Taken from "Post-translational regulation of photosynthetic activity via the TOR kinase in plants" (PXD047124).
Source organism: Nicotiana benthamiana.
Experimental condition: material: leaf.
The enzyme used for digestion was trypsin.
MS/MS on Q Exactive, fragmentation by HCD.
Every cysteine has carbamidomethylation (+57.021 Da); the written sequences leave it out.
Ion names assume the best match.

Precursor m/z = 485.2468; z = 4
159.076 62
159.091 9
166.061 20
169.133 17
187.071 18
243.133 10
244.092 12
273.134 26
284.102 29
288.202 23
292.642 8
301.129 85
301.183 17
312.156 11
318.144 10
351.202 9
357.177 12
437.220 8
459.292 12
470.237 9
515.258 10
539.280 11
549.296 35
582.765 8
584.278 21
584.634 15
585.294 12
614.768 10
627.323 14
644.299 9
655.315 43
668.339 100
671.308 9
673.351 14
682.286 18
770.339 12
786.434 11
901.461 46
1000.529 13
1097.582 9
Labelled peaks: 301.18: y3 +GPK, 673.35: y6 +EKD, 786.43: y7 +L, 901.46: y8 +D, 1000.53: y9 +V, 1097.58: y10 +P, 549.30: y10^2, 584.63: y16^3, 187.07: b2 +DA, 770.34: b7, 159.08: a2, 312.16: internal PVD, 470.24: internal PRTD, 584.28: internal PRTDN, 655.32: internal PRTDNA
Putative peptide: DAPRTDNAPVDLEKDGPK (90%)
Molecular formula: C81H132N24O31 | Theoretical neutral mass: 1936.9490 Da | Error: +4.7 ppm | Explained intensity: 41% | Bond coverage: 8 of 17 | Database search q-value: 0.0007 | Observed mass: 1936.958 Da | Order taken from the database: D1-A2, P3-N7, E13-D15, G16-K18